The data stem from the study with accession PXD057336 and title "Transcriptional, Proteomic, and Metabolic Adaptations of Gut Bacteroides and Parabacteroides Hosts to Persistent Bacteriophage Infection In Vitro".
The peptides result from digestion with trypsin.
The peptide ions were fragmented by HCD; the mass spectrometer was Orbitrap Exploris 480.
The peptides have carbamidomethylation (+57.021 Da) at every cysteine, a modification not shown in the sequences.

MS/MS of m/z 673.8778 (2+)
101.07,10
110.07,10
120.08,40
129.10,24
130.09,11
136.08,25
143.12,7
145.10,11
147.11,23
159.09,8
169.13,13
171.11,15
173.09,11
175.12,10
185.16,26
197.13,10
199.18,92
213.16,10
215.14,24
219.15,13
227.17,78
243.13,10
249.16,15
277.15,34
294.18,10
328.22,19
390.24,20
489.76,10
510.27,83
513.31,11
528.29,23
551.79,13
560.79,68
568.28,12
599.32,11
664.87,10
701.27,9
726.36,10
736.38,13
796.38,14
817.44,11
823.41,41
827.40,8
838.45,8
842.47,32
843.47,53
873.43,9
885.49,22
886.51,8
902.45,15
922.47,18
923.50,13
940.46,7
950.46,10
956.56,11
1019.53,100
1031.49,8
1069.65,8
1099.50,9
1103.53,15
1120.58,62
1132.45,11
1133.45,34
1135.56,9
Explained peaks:
y1	147.11
y2	294.18
y5	599.32
y6	736.38
y7	823.41
y8	922.47
y9	1019.53
y9 2+	510.27
y10	1120.58
y10 2+	560.79
b2	227.17
b3	328.22
y1-H2O	129.10
y1-NH3	130.09
y2-NH3	277.15
y10-H2O 2+	551.79
a2	199.18
precursor-H2O 2+	664.87
internal PV-CO	169.13
internal PV	197.13
internal IT	215.14
immonium H	110.07
immonium F	120.08
Proposed peptide: IITPVSHSAFFK
Est. probability: 99%
Runners-up: none
Modifications: none
Precursor mass error: +1.2 ppm
Share of listed intensity explained: 58%
Bond coverage: 8 of 11
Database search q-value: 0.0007
Observed mass: 1345.741 Da
Termini: one end was not made by the enzyme
Stretches of unproven order: S8-F10